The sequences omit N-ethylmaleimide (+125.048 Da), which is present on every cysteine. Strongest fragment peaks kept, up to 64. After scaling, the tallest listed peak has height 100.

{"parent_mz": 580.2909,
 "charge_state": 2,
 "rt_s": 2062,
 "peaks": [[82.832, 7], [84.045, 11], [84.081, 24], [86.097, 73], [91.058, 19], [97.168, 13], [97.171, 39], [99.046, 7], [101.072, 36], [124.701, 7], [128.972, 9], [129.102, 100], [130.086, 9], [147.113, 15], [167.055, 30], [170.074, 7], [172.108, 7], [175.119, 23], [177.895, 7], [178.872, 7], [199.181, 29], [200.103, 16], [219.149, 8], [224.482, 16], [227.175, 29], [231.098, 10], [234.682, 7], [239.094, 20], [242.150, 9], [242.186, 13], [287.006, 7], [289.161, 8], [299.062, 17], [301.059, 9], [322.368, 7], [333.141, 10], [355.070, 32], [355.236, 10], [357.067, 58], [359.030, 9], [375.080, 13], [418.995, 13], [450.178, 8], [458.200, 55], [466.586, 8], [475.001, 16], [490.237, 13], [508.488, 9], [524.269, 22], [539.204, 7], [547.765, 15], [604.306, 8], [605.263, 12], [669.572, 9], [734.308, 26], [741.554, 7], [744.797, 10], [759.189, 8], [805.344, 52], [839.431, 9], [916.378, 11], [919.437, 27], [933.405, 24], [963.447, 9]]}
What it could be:
* ILQAEDNSGGR [0.99]
Elemental formula: C46H78N16O19
Calculated monoisotopic mass: 1158.5629 Da
Share of listed intensity explained: 36%
Cleavages seen: 7 of 10
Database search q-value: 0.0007
Precursor neutral mass: 1158.567 Da
Order taken from the database: N7-S8
Peak assignments: 84.045 -> imm. E-H2O, 86.097 -> imm. L/I, 101.072 -> imm. Q, 175.119 -> y1, 199.181 -> a2, 227.175 -> b2, 289.161 -> y3, 355.236 -> b3, 458.200 -> y9-H2O^2+, 490.237 -> y5, 605.263 -> y6, 734.308 -> y7, 805.344 -> y8, 916.378 -> y9-NH3, 933.405 -> y9

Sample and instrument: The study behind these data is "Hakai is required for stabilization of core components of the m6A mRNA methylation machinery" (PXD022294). organism=Drosophila melanogaster. Digestion enzyme: trypsin. Data were collected with HCD fragmentation on Q Exactive Plus.